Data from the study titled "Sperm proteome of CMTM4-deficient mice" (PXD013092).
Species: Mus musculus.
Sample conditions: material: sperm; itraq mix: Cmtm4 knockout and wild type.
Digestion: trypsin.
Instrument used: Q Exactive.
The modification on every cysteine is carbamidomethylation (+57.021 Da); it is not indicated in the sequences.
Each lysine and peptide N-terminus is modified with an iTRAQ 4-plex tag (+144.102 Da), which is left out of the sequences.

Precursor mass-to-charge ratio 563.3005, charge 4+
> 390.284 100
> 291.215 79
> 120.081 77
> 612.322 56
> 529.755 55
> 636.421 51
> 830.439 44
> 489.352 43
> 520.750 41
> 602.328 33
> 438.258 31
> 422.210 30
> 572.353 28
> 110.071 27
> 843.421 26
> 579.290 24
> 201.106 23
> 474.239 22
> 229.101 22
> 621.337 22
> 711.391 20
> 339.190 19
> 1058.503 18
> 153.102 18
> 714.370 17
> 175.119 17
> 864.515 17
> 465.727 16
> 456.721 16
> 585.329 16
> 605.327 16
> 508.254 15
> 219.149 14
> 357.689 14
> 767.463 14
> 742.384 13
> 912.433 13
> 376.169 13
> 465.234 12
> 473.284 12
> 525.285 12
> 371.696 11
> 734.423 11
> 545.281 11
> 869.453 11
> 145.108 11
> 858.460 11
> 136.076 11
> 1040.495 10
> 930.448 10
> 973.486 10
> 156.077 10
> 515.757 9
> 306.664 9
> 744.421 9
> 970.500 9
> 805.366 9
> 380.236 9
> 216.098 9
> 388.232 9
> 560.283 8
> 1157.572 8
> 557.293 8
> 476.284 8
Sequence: GHVFEESQVAGTPMFVVK
Confidence: near certain, 99%
Modified residues: only the fixed ones
Chemical formula: C97[13C]6H160N24[15N]2O28S
Theoretical neutral mass: 2249.1758 Da
Precursor error: -1.3 ppm
Share of listed intensity explained: 62%
Bond coverage: 14 of 17
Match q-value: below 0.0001
Protein's organism: Mus musculus
Neutral mass: 2249.173 Da
Order not fixed by the main ion series: G1-H2, A10-T12
Labelled peaks:
immonium H	110.07
immonium F	120.08
cleaved tag	145.11
internal PM-CO	201.11
internal SQ	216.10
internal PM	229.10
y1	291.22
b2	339.19
b5++	357.69
internal PMF	376.17
y2	390.28
b6++	422.21
b3	438.26
b7-H2O++	456.72
b7++	465.73
y3	489.35
b8-H2O++	520.75
b8++	529.76
b9++	579.29
b4	585.33
y4	636.42
b5	714.37
y5	767.46
b6	843.42
y6	864.52
b7-H2O	912.43
b7	930.45
b8-H2O	1040.50
b8	1058.50
b9	1157.57